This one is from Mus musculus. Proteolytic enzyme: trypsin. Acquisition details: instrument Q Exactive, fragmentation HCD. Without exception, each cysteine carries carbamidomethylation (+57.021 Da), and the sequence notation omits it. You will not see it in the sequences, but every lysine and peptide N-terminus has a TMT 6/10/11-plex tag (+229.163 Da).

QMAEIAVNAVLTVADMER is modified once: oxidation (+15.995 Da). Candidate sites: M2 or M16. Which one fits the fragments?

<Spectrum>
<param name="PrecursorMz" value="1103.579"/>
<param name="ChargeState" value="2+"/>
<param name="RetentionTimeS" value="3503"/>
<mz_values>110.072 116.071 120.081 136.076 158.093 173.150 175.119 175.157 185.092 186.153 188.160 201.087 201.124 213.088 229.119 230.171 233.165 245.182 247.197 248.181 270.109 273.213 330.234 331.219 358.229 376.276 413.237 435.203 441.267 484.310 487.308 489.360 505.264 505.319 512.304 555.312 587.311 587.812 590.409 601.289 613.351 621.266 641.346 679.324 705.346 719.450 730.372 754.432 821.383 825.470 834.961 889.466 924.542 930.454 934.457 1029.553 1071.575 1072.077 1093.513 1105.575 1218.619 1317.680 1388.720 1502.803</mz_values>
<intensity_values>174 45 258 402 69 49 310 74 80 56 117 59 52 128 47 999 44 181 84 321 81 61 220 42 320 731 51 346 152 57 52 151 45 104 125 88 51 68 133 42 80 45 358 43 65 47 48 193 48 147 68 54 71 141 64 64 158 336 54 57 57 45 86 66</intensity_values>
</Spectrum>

The residue carrying it is M2: QM(ox)AEIAVNAVLTVADMER. The observation of y3 at 435.203, b4 at 705.346 and y13 at 1388.720 is consistent with M2 and inconsistent with M16.

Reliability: near certain, 99%
Fragment matches:
158.09: y1-NH3
175.12: y1
230.17: cleaved tag
330.23: a1
358.23: b1
413.24: EIAV internal
435.20: y3
441.27: b2-CH4SO
505.26: b2
512.30: b3-CH4SO
621.27: y5
641.35: b4-CH4SO
705.35: b4
754.43: b5-CH4SO
821.38: y7
825.47: b6-CH4SO
889.47: b6
924.54: b7-CH4SO
1071.58: parent-CH4SO²⁺
1072.08: parent-CH4SO²⁺ isotope
1218.62: y11
1317.68: y12
1388.72: y13